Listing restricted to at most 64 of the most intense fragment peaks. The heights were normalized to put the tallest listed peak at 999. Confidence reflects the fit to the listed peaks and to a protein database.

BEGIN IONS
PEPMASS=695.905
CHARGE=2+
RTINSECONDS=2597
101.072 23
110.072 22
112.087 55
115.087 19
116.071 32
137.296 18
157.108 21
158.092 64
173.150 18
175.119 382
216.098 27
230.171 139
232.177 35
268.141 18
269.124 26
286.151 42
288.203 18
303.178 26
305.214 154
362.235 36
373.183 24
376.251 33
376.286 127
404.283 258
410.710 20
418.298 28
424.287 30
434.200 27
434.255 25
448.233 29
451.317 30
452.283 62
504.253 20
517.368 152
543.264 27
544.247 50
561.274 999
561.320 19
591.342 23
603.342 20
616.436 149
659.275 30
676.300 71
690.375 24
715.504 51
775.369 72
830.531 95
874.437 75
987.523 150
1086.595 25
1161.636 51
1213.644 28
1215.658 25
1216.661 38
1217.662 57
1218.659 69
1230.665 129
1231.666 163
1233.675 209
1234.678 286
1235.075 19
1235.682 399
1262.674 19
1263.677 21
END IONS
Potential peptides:
1) (+304.21)-VLVVDGGGSQR: 0.99
Elemental formula: C53[13C]7H104N16[15N]2O19
Monoisotopic mass: 1389.7901 Da
Matched intensity: 58%
Bonds covered: 8 of 10
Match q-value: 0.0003
Organism: Arabidopsis thaliana
Precursor neutral mass: 1389.795 Da
Order not shown by the fragments: G7-S9
Ion assignments: 175.119 (y_1+), 303.178 (y_2+), 504.253 (y_5+), 561.274 (y_6+), 676.300 (y_7+), 775.369 (y_8+), 874.437 (y_9+), 987.523 (y_10+), 404.283 (b_1+), 517.368 (b_2+), 616.436 (b_3+), 715.504 (b_4+), 830.531 (b_5+), 157.108 (y_1-H2O+), 158.092 (y_1-NH3+), 286.151 (y_2-NH3+), 373.183 (y_3-NH3+), 543.264 (y_6-H2O+), 544.247 (y_6-NH3+), 659.275 (y_7-NH3+), 376.286 (a_1+), 216.098 (int SQ), 101.072 (immonium Q), 112.087 (immonium R-NH3), 305.214 (cleaved tag)

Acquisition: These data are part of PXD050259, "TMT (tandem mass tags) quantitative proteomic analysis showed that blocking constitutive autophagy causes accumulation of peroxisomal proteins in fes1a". The origin of the sample is Arabidopsis thaliana. Nine-day-old seedlings were lysed in SDT buffer, digested with trypsin by FASP, and 100 µg peptides per sample were TMT-labelled. The pooled peptides were fractionated and analysed by LC-MS/MS on a Q Exactive HF. Recorded for this sample: material: seedlings; medium: MS solid medium. The digestion used trypsin. Fragmentation by HCD; spectra measured on Q Exactive HF.